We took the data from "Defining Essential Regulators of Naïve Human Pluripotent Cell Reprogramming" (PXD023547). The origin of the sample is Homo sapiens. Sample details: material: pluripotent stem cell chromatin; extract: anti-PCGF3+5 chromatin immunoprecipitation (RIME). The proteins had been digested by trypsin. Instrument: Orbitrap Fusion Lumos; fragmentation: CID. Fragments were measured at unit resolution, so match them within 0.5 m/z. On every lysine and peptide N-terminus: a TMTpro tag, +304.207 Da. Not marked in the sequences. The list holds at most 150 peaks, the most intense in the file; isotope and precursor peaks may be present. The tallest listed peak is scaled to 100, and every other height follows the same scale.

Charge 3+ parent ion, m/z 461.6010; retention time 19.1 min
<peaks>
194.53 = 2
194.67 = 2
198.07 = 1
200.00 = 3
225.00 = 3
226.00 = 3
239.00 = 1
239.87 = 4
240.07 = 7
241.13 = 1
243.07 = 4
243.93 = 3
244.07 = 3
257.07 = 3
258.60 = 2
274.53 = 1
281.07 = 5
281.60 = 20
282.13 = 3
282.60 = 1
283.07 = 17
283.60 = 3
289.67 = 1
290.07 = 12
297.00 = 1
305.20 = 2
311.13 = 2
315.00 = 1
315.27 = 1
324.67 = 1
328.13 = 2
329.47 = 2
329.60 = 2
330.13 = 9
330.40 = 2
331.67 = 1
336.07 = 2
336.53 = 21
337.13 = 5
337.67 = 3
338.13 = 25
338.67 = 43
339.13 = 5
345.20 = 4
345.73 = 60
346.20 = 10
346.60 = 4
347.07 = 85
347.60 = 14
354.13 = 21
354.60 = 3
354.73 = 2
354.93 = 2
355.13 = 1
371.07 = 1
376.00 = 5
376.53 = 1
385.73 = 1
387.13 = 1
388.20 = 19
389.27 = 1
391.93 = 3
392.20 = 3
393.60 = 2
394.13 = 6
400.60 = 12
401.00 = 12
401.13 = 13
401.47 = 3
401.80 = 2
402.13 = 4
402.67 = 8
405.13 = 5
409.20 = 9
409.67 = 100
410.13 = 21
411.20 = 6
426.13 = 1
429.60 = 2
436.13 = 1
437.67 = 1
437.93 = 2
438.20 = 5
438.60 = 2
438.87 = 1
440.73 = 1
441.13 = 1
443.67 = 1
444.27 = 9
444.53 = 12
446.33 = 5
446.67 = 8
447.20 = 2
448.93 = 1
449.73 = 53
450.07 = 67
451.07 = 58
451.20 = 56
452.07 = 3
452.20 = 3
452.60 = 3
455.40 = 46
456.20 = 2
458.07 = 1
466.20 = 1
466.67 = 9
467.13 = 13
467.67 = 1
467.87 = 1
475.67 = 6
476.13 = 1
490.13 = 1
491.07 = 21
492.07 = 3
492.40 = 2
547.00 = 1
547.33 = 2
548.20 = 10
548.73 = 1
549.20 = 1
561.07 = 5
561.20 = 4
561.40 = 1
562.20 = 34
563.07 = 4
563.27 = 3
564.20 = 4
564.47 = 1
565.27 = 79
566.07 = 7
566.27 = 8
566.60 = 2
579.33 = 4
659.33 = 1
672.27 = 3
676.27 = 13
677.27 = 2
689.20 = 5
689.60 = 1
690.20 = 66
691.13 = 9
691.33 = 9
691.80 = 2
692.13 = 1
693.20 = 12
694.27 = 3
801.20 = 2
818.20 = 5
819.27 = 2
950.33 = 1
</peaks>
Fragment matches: 283.07 y2++ | 336.53 b4-H2O++ | 345.73 b4++ | 347.07 y3++ | 376.00 b1 | 400.60 b5-H2O++ | 409.67 b5++ | 455.40 precursor-H2O+++ | 467.13 b6++ | 491.07 b2 | 492.07 b2 13C | 548.20 y2-NH3 | 562.20 b3 | 563.07 b3 13C | 565.27 y2 | 676.27 y3-NH3 | 677.27 y3-NH3 13C | 690.20 b4 | 691.13 b4 13C | 693.20 y3 | 694.27 y3 13C | 818.20 b5 | 819.27 b5 13C
Putative peptide: ADAQQNK (firm, 99%)
Chemical formula: C46[13C]14H101N13[15N]4O19
Calculated monoisotopic mass: 1381.7811 Da
Mass error: +0.1 ppm
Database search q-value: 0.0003
Order taken from the database: none